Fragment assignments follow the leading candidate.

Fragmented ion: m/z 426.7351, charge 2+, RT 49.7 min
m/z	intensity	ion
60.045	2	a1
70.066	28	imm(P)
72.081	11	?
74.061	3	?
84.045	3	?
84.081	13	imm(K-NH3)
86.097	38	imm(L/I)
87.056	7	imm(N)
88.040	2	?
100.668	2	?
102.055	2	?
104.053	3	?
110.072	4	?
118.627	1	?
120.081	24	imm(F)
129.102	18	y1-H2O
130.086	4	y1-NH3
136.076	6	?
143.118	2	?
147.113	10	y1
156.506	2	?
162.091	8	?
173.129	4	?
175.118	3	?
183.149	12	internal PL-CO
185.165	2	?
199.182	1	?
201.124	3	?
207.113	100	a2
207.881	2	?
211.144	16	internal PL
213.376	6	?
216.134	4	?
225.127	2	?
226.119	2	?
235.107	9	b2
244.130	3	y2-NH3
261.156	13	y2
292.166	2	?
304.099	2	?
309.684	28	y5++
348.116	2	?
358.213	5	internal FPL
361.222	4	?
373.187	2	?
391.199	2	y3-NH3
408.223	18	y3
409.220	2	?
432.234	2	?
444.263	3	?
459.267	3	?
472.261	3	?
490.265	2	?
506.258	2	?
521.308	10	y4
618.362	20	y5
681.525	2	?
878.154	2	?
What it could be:
1. SFPLFNK, probability 99%
Chemical formula: C42H61N9O10
Theoretical neutral mass: 851.4541 Da
Matched intensity: 77%
Bond coverage: 5 of 6
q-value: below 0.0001
Order taken from the database: S1-F2

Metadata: The sample under study is from Maribacter sp. MAR_2009_72. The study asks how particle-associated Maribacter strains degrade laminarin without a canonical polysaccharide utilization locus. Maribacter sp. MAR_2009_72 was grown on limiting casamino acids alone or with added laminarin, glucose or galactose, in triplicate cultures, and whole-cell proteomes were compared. The sample: strain: MAR_2009_72 (DSM 29384); material: cells; medium: HaHa_100V with 0.3 g/L casamino acids; treatment: galactose; dose: 2 g/L; time: harvest at OD600 0.25. Proteolysis was carried out with trypsin. Peptides were fragmented with HCD and the spectra were recorded on Q Exactive HF.